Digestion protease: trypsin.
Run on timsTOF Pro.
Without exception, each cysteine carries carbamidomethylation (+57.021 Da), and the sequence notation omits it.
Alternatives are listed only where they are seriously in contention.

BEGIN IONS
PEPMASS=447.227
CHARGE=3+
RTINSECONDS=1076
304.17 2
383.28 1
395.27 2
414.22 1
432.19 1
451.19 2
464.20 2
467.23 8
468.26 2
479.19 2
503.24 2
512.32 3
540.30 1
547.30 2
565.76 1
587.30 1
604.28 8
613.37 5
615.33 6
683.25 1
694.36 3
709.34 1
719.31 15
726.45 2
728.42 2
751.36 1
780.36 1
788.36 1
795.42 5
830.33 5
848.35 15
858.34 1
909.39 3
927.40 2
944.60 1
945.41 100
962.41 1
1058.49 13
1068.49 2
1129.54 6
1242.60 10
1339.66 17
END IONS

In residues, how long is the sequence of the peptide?
11 residues long.

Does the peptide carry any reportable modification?
No.

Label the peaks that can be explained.
mz,ion
945.41,y7
1339.66,parent
719.31,y5
848.35,y6
1058.49,y8
1242.60,y10
604.28,y4
467.23,y3
1129.54,y9
830.33,y6-H2O
927.40,y7-H2O
395.27,b4
304.17,y2
479.19,internal-PEDH
464.20,y7-H2O²⁺

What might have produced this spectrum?
PLALPEDHYER (prob. 0.99)

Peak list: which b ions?
b4.

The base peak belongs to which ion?
m/z 945.41 represents y7, namely the last 7 residues (PEDHYER), charge 1+.

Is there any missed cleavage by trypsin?
Missed cleavages: none.